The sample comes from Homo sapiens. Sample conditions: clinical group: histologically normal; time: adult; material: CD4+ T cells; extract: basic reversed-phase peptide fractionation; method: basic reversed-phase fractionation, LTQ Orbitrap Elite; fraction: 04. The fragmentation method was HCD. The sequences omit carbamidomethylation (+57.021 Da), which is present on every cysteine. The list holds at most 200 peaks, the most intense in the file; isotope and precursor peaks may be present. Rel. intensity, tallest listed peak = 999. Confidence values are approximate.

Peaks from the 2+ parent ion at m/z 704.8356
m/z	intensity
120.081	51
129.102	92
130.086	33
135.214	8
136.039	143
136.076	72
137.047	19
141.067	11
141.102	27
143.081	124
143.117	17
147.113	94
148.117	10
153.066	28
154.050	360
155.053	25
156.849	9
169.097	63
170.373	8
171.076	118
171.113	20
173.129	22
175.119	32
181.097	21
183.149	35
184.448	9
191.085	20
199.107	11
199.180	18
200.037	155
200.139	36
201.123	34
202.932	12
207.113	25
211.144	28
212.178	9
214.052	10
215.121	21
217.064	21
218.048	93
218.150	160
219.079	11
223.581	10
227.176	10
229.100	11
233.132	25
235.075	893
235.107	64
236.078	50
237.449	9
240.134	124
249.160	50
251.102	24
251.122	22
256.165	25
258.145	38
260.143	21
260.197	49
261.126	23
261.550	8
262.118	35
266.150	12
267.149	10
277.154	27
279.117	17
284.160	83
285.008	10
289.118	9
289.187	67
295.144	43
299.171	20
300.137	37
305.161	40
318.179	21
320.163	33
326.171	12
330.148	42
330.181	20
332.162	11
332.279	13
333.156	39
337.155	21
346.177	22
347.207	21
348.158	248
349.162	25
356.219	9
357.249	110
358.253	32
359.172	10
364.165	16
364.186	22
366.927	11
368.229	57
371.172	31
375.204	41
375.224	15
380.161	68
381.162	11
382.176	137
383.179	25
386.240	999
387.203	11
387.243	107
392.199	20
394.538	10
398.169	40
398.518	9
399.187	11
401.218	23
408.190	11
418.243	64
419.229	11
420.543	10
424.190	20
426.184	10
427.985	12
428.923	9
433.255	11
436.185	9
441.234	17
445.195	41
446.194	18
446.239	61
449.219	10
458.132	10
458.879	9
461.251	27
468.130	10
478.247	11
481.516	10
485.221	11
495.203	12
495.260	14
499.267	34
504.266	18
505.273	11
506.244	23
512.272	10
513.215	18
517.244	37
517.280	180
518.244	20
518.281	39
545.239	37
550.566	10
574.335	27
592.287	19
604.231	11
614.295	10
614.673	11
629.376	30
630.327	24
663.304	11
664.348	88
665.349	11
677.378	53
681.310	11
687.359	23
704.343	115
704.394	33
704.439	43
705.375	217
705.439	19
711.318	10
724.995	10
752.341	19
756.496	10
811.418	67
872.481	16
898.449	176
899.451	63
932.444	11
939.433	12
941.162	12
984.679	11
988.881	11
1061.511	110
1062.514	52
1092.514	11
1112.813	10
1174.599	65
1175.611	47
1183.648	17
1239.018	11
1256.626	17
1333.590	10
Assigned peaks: 147.113 y1 +K, 218.150 y2 +A, 289.187 y3 +A, 386.240 y4 +P, 517.280 y5 +M, 664.348 y6 +F, 811.418 y7 +F, 898.449 y8 +S, 1061.511 y9 +Y, 1174.599 y10 +L, 235.075 b2 +SM[Oxidation], 348.158 b3 +L, 129.102 y1-H2O, 130.086 y1-NH3, 200.139 y2-H2O, 201.123 y2-NH3, 368.229 y4-H2O, 171.076 b2-CH4SO, 217.064 b2-H2O, 284.160 b3-CH4SO, 330.148 b3-H2O, 320.163 a3, 141.102 internal-PA-CO, 143.081 internal-AA, 169.097 internal-PA, 207.113 internal-SF-CO, 229.100 internal-MP, 233.132 internal-M[Oxidation]L-CO, 235.107 internal-SF, 240.134 internal-PAA, 249.160 internal-LY-CO, 251.102 internal-YS, 251.122 internal-FM-CO, 261.126 internal-M[Oxidation]L, 267.149 internal-FF-CO, 277.154 internal-LY, 279.117 internal-FM, 295.144 internal-FF, 300.137 internal-MPA, 346.177 internal-LYS-H2O, 364.165 internal-SFF-H2O, 364.186 internal-LYS, 371.172 internal-MPAA, 380.161 internal-YSF-H2O, 382.176 internal-SFF, 398.169 internal-YSF, 424.190 internal-M[Oxidation]LY, 426.184 internal-FFM, 513.215 internal-SFFM, 545.239 internal-YSFF, 120.081 imm(F), 136.076 imm(Y), 148.117 y1 13C, 236.078 b2 13C, 349.162 b3 13C, 381.162 internal-YSF-H2O 13C, 383.179 internal-SFF 13C, 387.243 y4 13C, 518.281 y5 13C, 665.349 y6 13C, 899.451 y8 13C, 1062.514 y9 13C, 1175.611 y10 13C
Peptide matches:
1. SM[Oxidation]LYSFFMPAAK | 99%
Calculated monoisotopic mass: 1407.6567 Da | Explained intensity: 62% | Backbone bonds with an ion: 10 of 11 | Source protein: Ubiquitin-like modifier-activating enzyme 1 (UBA1, P22314) | Location: 995-1006 | Residues whose order the peaks leave open: S1-M2